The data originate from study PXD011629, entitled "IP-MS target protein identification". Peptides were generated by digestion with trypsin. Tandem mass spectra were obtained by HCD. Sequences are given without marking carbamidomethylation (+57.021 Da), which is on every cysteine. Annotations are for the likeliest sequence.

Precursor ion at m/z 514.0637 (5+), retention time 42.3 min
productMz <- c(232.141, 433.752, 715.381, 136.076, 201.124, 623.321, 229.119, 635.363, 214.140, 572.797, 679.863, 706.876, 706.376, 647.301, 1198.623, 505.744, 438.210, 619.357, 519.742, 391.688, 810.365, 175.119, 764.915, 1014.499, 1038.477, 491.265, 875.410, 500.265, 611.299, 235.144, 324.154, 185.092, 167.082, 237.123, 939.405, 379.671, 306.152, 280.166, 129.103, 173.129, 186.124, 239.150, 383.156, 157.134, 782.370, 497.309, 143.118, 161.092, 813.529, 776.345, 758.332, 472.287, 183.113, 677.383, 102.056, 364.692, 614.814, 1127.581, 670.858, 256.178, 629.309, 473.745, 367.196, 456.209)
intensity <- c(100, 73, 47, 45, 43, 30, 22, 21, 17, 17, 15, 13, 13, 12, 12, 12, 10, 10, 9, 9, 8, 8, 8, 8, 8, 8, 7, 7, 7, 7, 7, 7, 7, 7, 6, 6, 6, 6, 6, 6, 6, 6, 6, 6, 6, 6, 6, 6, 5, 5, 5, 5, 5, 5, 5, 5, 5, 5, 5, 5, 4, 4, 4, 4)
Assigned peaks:
- y(1), 175.119
- y(2), 232.141
- y(7)^2+, 433.752
- y(8)^2+, 491.265
- y(9)^2+, 572.797
- y(10)^2+, 623.321
- y(11)^2+, 679.863
- y(12)^2+, 715.381
- y(13)^2+, 764.915
- b(2), 229.119
- b(6)^2+, 364.692
- b(7), 875.410
- b(7)^2+, 438.210
- b(8), 1038.477
- b(8)^2+, 519.742
- y(11)-H2O^2+, 670.858
- y(12)-H2O^2+, 706.376
- a(2), 201.124
- int VR, 256.178
- int VRPM(ox), 500.265
- E immonium, 102.056
- Y immonium, 136.076
- y(12)-H2O^2+ 13C, 706.876
Shortlist:
1. VEVRPM(ox)M(ox)YVALTYDHRLIDGR (0.99)
Mods: oxidation on M6 and oxidation on M7
Bonds covered: 12 of 20
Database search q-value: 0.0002